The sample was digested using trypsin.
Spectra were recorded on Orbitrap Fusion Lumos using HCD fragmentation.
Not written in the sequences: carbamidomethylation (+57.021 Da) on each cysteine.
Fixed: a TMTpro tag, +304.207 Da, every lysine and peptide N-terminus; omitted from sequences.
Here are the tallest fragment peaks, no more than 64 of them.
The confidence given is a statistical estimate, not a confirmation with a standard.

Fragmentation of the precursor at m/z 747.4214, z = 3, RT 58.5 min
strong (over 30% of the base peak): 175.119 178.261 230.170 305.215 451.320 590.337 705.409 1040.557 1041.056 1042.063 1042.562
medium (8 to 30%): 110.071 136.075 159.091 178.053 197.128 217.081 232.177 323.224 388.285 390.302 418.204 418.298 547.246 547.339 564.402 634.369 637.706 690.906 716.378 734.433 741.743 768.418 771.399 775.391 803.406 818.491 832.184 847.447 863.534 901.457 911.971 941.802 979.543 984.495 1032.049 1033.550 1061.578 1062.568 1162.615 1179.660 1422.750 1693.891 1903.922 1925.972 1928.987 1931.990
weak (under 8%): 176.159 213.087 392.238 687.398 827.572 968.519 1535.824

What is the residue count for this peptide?
14 residues in total.

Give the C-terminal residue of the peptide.
Arginine [R].

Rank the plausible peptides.
LESALQDTVKEQDR
Estimated confidence: firm, 99%

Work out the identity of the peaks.
175.119 = y1+ | 418.204 = y3+ | 547.246 = y4+ | 979.543 = y5+ | 1179.660 = y7+ | 590.337 = y7++ | 1422.750 = y9+ | 1535.824 = y10+ | 768.418 = y10++ | 1693.891 = y12+ | 847.447 = y12++ | 911.971 = y13++ | 418.298 = b1+ | 547.339 = b2+ | 634.369 = b3+ | 705.409 = b4+ | 818.491 = b5+ | 1061.578 = b7+ | 1162.615 = b8+ | 1033.550 = b13++ | 687.398 = b4-H2O+ | 390.302 = a1+ | 741.743 = p-NH3+++ | 305.215 = intact tag

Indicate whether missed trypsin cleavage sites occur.
The chain stayed uncut after K10, which makes 1.

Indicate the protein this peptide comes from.
Inhibitor of nuclear factor kappa-B kinase subunit beta (Ikbkb, O88351), residues 719 to 732.

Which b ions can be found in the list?
b1, b2, b3, b4, b5, b7, b8 and b13.

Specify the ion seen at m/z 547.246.
Peak m/z 547.246 -> y4+: the last 4 residues (EQDR), charge 1+.